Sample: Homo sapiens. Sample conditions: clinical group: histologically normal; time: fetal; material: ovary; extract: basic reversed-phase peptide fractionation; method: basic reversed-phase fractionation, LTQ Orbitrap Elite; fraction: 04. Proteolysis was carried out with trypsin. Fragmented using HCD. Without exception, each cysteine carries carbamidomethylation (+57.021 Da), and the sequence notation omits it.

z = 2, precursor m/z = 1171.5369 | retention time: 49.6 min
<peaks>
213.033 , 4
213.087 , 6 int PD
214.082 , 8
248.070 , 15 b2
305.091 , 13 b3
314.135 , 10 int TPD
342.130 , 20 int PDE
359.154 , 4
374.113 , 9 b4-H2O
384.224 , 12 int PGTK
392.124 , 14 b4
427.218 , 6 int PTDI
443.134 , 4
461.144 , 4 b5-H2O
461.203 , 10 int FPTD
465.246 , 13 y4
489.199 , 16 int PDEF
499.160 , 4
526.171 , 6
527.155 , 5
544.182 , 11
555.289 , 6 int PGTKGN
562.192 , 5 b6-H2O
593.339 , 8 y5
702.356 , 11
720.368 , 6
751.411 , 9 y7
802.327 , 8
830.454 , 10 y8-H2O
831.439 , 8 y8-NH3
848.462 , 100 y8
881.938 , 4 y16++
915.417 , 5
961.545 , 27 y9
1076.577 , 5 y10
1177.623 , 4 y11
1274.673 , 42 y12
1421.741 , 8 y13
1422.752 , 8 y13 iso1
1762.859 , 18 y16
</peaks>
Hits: {"SCGSSTPDEFPTDIPGTKGNFK": "confident"}
Calculated mass: 2341.0532 Da | Precursor mass error: +2.6 ppm | Explained intensity: 84% | Bonds covered: 13 of 21 | Source protein: Eukaryotic translation initiation factor 2 subunit 3 (EIF2S3, P41091) | Location: 104-125 | Protein's organism: Homo sapiens